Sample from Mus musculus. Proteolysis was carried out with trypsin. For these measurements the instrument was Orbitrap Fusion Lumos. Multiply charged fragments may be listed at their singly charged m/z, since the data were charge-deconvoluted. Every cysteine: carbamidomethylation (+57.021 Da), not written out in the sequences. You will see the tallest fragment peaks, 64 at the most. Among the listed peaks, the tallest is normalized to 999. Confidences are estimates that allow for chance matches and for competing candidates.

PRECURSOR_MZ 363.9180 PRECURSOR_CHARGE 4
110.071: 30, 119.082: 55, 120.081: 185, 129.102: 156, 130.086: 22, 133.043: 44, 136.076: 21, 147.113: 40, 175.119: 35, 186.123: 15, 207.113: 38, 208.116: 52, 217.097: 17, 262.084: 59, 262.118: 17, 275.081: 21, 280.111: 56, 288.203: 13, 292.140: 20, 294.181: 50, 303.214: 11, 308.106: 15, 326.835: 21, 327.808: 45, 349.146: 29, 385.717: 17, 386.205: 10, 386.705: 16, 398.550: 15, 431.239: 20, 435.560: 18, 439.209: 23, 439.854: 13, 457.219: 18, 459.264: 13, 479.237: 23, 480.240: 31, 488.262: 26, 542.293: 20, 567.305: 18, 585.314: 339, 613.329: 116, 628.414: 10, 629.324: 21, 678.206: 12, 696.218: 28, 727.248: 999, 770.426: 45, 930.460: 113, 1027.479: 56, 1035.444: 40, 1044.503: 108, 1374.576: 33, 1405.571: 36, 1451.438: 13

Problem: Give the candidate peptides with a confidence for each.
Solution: TCFNCGKPGHFK
Confidence in the match: firm, 99%

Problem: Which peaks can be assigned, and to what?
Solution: imm(H) 110.07, imm(F) 120.08, y1-18 129.10, y1-17 130.09, imm(C(cam)) 133.04, y1 147.11, b2 262.08, PGH internal 292.14, y2 294.18, y7^2 385.72, y3 431.24, PGHF internal 439.21, y8-17^2 457.22, y4 488.26, y5 585.31, y7 770.43, y8 930.46, y9-17 1027.48, y9 1044.50